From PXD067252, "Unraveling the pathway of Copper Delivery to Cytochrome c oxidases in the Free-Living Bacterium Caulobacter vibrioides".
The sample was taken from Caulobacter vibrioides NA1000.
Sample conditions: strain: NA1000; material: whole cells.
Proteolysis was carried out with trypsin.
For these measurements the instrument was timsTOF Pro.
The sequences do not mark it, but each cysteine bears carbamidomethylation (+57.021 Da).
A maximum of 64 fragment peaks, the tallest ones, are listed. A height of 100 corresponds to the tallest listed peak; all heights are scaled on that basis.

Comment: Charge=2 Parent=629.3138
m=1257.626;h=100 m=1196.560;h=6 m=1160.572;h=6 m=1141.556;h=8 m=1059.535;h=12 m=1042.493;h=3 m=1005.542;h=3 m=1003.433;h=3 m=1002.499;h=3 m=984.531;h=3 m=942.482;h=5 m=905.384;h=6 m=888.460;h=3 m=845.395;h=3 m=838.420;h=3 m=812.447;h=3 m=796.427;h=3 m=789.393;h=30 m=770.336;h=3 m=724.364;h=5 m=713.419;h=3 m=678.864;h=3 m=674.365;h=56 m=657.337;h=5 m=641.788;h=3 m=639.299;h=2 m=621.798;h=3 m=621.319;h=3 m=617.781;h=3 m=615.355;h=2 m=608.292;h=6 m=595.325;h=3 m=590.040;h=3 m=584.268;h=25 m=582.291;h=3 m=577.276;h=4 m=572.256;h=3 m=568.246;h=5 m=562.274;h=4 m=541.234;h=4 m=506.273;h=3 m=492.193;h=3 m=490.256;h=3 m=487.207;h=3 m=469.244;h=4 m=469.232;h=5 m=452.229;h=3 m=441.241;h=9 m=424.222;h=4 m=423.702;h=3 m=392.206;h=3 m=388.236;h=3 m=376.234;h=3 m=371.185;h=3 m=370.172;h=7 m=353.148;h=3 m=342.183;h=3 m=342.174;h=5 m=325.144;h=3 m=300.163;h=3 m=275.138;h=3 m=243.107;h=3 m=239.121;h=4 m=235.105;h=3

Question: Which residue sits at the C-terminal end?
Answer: R, arginine.

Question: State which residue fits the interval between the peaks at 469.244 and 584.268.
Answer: The observed gap, 115.024, agrees with the residue mass of aspartate (D), 115.027.

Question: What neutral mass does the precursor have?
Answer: 1256.613 Da, from (m/z − 1.00728) × 2.

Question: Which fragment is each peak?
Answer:
ion	m/z
y4	506.273
y6 +PA	674.365
y7 +D	789.393
y8 +V	888.460
y9 +N	1002.499
y10 +G	1059.535
y11 +T	1160.572
b4	370.172
b5 +V	469.244
b6 +D	584.268
y6-17	657.337
y10-17	1042.493
b4-17	353.148
a4	342.174
parent	1257.626

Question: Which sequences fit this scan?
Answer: PTGNVDPAMSLR
Estimated confidence: secure

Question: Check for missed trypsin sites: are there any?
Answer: None present.

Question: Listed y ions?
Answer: y4, y6, y7, y8, y9, y10 and y11.

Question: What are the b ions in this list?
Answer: b4, b5 and b6.